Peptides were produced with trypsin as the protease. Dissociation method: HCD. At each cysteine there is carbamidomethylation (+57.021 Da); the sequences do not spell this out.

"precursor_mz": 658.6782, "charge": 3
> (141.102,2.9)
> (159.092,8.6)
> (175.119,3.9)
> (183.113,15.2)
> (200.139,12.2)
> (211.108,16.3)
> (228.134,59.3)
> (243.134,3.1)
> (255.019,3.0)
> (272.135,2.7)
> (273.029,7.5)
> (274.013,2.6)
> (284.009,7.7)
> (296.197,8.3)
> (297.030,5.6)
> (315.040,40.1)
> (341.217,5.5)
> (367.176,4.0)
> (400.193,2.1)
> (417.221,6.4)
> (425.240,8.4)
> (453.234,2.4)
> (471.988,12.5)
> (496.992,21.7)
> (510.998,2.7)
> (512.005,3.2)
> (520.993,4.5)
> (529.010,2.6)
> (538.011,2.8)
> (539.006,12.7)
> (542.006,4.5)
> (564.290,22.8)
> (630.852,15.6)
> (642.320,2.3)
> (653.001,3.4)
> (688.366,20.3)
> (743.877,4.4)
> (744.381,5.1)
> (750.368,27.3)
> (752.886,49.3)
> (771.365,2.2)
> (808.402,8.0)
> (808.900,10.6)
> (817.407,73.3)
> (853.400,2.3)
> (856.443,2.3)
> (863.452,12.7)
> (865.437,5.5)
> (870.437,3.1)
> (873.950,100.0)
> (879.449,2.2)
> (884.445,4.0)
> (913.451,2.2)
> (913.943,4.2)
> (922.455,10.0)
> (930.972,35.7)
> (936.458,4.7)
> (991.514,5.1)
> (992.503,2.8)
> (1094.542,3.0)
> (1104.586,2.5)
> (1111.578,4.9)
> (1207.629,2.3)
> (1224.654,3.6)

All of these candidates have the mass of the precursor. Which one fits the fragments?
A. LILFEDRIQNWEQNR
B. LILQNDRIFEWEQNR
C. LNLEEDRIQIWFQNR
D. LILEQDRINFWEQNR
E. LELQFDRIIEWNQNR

LNLEEDRIQIWFQNR, listed as C. Matching the b and y ions to the spectrum gives 3 for A, 3 for B, 18 for C, 3 for D and 4 for E.

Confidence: 0.99
Fragment matches:
ion	m/z
y_1	175.119
y_3	417.221
y_4	564.290
y_5	750.368
y_6	863.452
y_7	991.514
y_8	1104.586
y_9++	630.852
y_10++	688.366
y_11++	752.886
y_12++	817.407
y_13++	873.950
y_14++	930.972
b_2	228.134
b_3	341.217
b_7	870.437
b_9	1111.578
b_10	1224.654
y_2-NH3	272.135
y_3-NH3	400.193
y_5-NH3++	367.176
y_11-H2O++	743.877
y_12-H2O++	808.402
y_12-NH3++	808.900
y_13-NH3++	865.437
y_14-NH3++	922.455
b_2-NH3	211.108
b_4-NH3	453.234
b_7-NH3	853.400
b_9-NH3	1094.542
b_10-NH3	1207.629
a_2	200.139
precursor-NH3+++	653.001
internal LE	243.134
imm(W)	159.092
y_11-H2O++ M+1	744.381